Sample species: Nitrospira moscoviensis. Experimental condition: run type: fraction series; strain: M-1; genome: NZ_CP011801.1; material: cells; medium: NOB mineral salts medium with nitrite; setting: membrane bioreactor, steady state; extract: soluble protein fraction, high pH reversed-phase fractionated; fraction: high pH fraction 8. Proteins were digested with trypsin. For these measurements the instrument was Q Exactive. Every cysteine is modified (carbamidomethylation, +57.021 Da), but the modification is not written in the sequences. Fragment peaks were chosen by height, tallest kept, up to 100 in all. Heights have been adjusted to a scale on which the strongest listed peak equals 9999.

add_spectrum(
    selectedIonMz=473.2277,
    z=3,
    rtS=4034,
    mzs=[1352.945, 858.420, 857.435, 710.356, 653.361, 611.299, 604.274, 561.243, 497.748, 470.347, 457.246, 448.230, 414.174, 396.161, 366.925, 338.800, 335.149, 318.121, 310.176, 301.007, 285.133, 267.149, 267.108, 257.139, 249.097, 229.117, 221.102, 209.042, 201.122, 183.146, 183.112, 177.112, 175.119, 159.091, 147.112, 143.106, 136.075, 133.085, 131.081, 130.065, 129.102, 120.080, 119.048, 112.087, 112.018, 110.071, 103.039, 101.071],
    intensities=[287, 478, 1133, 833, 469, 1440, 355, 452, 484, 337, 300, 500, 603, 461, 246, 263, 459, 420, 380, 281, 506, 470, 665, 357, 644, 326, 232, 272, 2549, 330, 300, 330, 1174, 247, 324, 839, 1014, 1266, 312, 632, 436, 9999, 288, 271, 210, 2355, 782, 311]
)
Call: FFEHFVYICR
Reliability: 0.99
Precursor mass error: -2.5 ppm
Intensity explained: 63%
Bonds covered: 7 of 9
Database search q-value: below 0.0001
Protein match: Mannosylglycerate hydrolase MGH1-like glycoside hydrolase domain-containing protein (NITMOv2_0996, A0A0K2G902)
Location: 604-613
Species: Nitrospira moscoviensis
Marked peaks: immonium H (110.071) | immonium R-NH3 (112.087) | immonium F (120.080) | immonium Y (136.075) | y(1) (175.119) | int. EH-H2O (249.097) | int. HF-CO (257.139) | int. EH (267.108) | a(2) (267.149) | int. HF (285.133) | y(2)-NH3 (318.121) | y(2) (335.149) | int. FEH (414.174) | y(3) (448.230) | y(7)^2 (497.748) | b(4) (561.243) | y(4) (611.299) | y(5) (710.356) | y(6) (857.435)